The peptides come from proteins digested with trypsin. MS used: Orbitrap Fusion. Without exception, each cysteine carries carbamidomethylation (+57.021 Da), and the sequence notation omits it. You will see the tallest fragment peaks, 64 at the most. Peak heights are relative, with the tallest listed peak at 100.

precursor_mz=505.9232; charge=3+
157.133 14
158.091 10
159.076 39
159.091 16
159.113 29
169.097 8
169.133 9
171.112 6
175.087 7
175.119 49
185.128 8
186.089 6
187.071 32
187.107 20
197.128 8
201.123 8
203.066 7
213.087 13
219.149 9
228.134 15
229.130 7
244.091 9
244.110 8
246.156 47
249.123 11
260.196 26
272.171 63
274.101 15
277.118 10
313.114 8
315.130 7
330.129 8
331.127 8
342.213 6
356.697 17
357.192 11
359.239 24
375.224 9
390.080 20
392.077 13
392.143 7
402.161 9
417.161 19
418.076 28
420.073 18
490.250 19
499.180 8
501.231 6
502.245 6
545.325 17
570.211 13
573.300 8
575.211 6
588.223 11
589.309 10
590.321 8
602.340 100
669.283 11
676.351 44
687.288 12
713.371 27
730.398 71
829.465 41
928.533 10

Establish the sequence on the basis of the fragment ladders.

Charge 3+ and m/z 505.9232 put the neutral mass of the precursor at 1514.748 Da.

y series, reading in from the C-terminus, initial value water plus a proton (19.018):
y1 175.119: +156.101 = R
y2 246.156: +71.037 = A
y3 359.239: +113.083 = L/I
y5 602.340: +243.101 = perhaps D + Q, or E + N, or G + W (order unknown)
y6 730.398: +128.058 = Q
y7 829.465: +99.067 = V
y8 928.533: +99.068 = V
Interval from the last y ion to the full peptide (MH+): 587.22 = a stretch that the mass alone does not identify

The b series is read from the N-terminus and starts from a proton (1.007):
b? 187.071: +186.064 = perhaps W, or A + D, or E + G (order unknown)
b? 244.091: +57.020 = G
b? 315.130: +71.039 = A
b? 402.161: +87.031 = S
b? 588.223: +186.062 = perhaps W, or A + D, or E + G (order unknown)
b? 687.288: +99.065 = V

Result: (186.064 Da)GAS(186.062 Da)VVQ(243.101 Da)LAR, incomplete where a mass is shown. L stands for leucine or isoleucine, which have the same mass.

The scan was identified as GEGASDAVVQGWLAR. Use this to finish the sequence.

GE accounts for the 186.064 gap (calc. 186.064).
DA accounts for the 186.062 gap (calc. 186.064).
GW accounts for the 243.101 gap (calc. 243.101).
The peptide's calculated mass is 1514.748 Da.

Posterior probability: 0.99
Peak labels: internal LA-CO = 157.133; y1-NH3 = 158.091; a2 = 159.076; imm(W) = 159.091; internal AV = 171.112; y1 = 175.119; internal LA = 185.128; internal QG = 186.089; b2 = 187.071; internal SD = 203.066; internal VQ = 228.134; y2-NH3 = 229.130; b3 = 244.091; internal GW = 244.110; y2 = 246.156; internal ASD = 274.101; b4 = 315.130; y3-NH3 = 342.213; y6-NH3++ = 357.192; y3 = 359.239; b5 = 402.161; b6-H2O = 499.180; b7-H2O = 570.211; b7 = 588.223; y5 = 602.340; b8-H2O = 669.283; b8 = 687.288; y6-NH3 = 713.371; y6 = 730.398; y7 = 829.465; y8 = 928.533
Likely interfering peptide: FEDGGFSVSVDDIK, charge 3, m/z 505.57; its peaks: y2 = 260.196; b2 = 277.118; y3 = 375.224; b3 = 392.143; y4 = 490.250; y6 = 676.351